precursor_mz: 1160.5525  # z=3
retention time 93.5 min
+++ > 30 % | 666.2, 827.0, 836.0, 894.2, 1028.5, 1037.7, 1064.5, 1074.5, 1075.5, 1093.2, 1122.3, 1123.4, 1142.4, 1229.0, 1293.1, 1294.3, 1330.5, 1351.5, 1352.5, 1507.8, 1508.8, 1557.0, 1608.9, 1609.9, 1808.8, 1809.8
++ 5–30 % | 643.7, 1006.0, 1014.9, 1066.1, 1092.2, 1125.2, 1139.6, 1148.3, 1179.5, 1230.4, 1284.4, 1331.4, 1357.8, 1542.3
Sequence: [+229.1629]-SASAC[+57.0215]STPTHTPQDSLTGVGGDVQEAFAQSSR with an M+1 precursor - highly likely
PTMs: a TMT 6/10/11-plex tag on the N-terminus and carbamidomethylation on C5
Molecular formula: C140[13C]4H229N42[15N]O55S
Calculated monoisotopic mass: 3477.6269 Da
Protein match: Dystrobrevin alpha (DTNA, Q9Y4J8)
Residues: 579-610
Precursor neutral mass: 3478.636 Da (M+1 peak)
Order not shown by the fragments: S1-T7, P8-T9, P12-D14, S15-T17, G21-D22, Q24-R32
Fragment matches: 666.2 = b_11++; 836.0 = b_14++; 894.2 = b_7+; 1006.0 = b_18-H2O++; 1014.9 = b_18++; 1064.5 = b_19++; 1066.1 = y_21-H2O++; 1075.5 = y_21++; 1092.2 = b_9+; 1093.2 = b_20++; 1122.3 = y_10+; 1123.4 = y_10+ M+1; 1125.2 = y_22++; 1179.5 = b_22++; 1229.0 = b_23++; 1293.1 = y_25++; 1330.5 = b_11+; 1331.4 = b_11+ M+1; 1351.5 = y_13+; 1507.8 = y_15+; 1508.8 = y_15+ M+1; 1608.9 = y_16+ or b_30++; 1808.8 = y_18+; 1809.8 = y_18+ M+1

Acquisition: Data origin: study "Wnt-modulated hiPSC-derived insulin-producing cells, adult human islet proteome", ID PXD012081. The biological source of the sample is Homo sapiens. The sample: run type: fraction series; material: hiPSC-derived pancreatic endocrine cells and adult pancreatic islets (mixed in TMT pool); extract: basic pH reversed-phase peptide fraction. The protease used was trypsin. Data were collected with CID fragmentation on Orbitrap Fusion. Fragments were measured at unit resolution, so match them within 0.5 m/z.